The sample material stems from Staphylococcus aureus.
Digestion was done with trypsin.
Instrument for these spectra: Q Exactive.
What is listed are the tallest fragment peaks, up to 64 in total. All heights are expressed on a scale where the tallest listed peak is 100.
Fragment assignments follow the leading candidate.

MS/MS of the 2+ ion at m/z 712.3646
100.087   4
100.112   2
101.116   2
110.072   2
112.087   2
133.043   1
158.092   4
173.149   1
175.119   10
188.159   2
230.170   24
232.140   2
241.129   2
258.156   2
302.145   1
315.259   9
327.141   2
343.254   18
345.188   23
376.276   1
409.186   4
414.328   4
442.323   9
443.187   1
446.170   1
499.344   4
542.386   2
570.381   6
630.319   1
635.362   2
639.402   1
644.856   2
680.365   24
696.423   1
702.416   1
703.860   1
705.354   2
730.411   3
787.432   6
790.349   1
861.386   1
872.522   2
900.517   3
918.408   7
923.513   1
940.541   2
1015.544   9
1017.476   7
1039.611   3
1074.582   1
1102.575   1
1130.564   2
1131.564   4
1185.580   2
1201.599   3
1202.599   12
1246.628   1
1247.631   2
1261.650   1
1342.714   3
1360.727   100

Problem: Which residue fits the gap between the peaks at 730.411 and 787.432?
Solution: The gap equals 57.021 and corresponds to glycine (G), which has a residue mass of 57.021.

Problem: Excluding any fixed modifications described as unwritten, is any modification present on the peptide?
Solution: Yes (a TMT 6/10/11-plex tag on the N-terminus, carbamidomethylation on C5 and oxidation on M10).

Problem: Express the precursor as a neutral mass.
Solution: 1422.715 Da, calculated as (m/z − 1.00728) × 2.

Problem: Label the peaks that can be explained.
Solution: 175.12 = y1 +R, 409.19 = y3 +SM(+15.99), 343.25 = b1 +(+229.16)-L, 442.32 = b2 +V, 499.34 = b3 +G, 570.38 = b4 +A, 730.41 = b5 +C(+57.02), 787.43 = b6 +G, 900.52 = b7 +L, 1015.54 = b8 +D, 1102.58 = b9 +S, 158.09 = y1-17, 258.16 = y2-64, 345.19 = y3-64, 630.32 = y6-64, 790.35 = y7-64, 861.39 = y8-64, 918.41 = y9-64, 1017.48 = y10-64, 315.26 = a1, 414.33 = a2, 542.39 = a4, 702.42 = a5, 872.52 = a7, 1074.58 = a9, 680.37 = prec-64^2+, 446.17 = internal C(+57.02)GLD, 112.09 = imm. R-17, 133.04 = imm. C(cam), 230.17 = intact tag

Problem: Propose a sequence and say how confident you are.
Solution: (+229.16)-LVGAC(+57.02)GLDSM(+15.99)R
Est. probability: 99%
Could also be: none found

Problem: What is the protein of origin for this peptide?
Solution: Inositol monophosphatase (TMSFP482_21840, A0A5S9I4X5), residues 181 to 191; the same sequence is also encoded elsewhere (other genes: 12).

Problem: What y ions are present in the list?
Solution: y1 and y3.